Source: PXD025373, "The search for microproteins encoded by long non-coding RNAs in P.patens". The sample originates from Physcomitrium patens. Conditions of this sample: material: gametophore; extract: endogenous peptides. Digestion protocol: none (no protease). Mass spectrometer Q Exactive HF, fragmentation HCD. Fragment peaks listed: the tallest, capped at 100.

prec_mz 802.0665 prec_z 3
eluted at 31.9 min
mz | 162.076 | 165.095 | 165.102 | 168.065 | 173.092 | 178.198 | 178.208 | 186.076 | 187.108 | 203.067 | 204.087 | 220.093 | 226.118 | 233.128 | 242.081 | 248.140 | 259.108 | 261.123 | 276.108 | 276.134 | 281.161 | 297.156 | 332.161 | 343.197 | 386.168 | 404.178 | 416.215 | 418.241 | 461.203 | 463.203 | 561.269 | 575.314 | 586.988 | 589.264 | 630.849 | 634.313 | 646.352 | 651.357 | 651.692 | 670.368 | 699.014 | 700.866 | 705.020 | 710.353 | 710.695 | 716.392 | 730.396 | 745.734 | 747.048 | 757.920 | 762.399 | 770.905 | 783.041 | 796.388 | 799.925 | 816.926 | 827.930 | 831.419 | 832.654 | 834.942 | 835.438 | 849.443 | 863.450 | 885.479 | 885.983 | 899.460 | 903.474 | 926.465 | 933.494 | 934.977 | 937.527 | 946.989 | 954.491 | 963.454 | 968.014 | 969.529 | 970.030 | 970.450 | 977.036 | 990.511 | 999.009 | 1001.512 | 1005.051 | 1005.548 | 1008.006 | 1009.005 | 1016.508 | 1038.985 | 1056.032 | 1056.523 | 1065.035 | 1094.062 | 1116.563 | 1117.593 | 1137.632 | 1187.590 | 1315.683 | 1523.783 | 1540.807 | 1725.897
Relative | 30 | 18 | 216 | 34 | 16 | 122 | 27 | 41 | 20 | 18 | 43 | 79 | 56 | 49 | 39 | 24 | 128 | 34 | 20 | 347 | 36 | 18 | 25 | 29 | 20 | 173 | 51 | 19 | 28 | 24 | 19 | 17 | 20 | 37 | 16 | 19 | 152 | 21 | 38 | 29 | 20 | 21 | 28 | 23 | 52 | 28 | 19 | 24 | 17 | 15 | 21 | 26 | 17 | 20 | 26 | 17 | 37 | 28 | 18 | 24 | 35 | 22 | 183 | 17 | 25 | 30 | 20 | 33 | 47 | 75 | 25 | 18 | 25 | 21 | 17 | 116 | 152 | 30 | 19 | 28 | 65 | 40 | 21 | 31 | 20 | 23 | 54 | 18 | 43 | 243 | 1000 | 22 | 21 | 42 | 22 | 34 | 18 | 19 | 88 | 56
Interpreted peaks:
1065.035	y21²⁺
276.134	b2
1056.523	y21-NH3²⁺
404.178	y4
259.108	b2-NH3
1540.807	y15
220.093	y2
934.977	y19²⁺
226.118	QP internal
1016.508	y20²⁺
233.128	PY-CO internal
1056.032	y21-H2O²⁺
589.264	PYAEGA internal
835.438	y17²⁺ 13C
261.123	PY internal
926.465	y19-NH3²⁺
899.460	y18²⁺
461.203	PYAE internal
770.905	y15²⁺
332.161	PYA internal
834.942	y17²⁺
248.140	a2
1116.563	y11
762.399	y15-NH3²⁺
796.388	prec-NH3³⁺
386.168	y4-H2O
1523.783	y15-NH3
203.067	y2-NH3
297.156	APQ internal
Ranking:
1. FQPYAEGAPQKAVVRETGAPSSN (0.99)
Elemental formula: C105H162N30O35 | Theoretical neutral mass: 2403.1819 Da | Cleavages seen: 9 of 22 | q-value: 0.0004 | Protein: Uncharacterized protein (LOC112295391, A9SUA2) | Residues: 57-79 | Organism: Physcomitrium patens | Measured neutral mass: 2403.178 Da